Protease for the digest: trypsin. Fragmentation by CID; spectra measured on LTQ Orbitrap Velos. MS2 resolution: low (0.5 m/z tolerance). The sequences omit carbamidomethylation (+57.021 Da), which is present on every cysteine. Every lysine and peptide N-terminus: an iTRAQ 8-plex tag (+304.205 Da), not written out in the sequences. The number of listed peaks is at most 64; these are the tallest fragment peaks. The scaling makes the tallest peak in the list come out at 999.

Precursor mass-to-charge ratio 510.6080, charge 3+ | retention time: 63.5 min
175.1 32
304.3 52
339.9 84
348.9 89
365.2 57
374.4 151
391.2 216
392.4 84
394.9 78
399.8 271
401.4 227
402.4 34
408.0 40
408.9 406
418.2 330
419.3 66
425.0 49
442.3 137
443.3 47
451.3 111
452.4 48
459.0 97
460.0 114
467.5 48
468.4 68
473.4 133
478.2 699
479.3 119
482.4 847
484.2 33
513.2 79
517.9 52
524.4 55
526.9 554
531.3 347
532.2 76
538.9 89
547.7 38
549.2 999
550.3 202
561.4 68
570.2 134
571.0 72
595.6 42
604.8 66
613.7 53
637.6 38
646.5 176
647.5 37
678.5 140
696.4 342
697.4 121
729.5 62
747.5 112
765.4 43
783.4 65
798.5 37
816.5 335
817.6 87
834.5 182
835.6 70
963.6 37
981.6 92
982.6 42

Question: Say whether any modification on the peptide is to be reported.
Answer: None.

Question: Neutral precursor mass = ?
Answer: 1528.802 Da. Working: subtract the proton mass 1.00728 from the m/z, then multiply by 3.

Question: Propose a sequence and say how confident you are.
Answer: LLDTSFASSER, probability 99%

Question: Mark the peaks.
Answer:
y1: 175.1
y2: 304.3
y6-H2O++: 339.9
y6++: 348.9
b4++: 374.4
y3: 391.2
b5-H2O++: 408.9
b5++ or b1: 418.2
y4: 478.2
y4 isotope: 479.3
b6-H2O++: 482.4
b7-H2O++: 517.9
b7++: 526.9
b2: 531.3
y5: 549.2
y5 isotope: 550.3
b8-H2O++: 561.4
b8++: 570.2
b3: 646.5
b3 isotope: 647.5
b10++: 678.5
y6: 696.4
y6 isotope: 697.4
b4-H2O: 729.5
b4: 747.5
y7-H2O: 765.4
y7: 783.4
b5-H2O: 816.5
b5-H2O isotope: 817.6
b5: 834.5
b5 isotope: 835.6
b6-H2O: 963.6
b6: 981.6
b6 isotope: 982.6

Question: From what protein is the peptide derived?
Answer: Protein bassoon (Bsn, O88778, Rattus norvegicus), residues 2800 to 2810.

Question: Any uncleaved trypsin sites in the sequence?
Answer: No missed cleavages.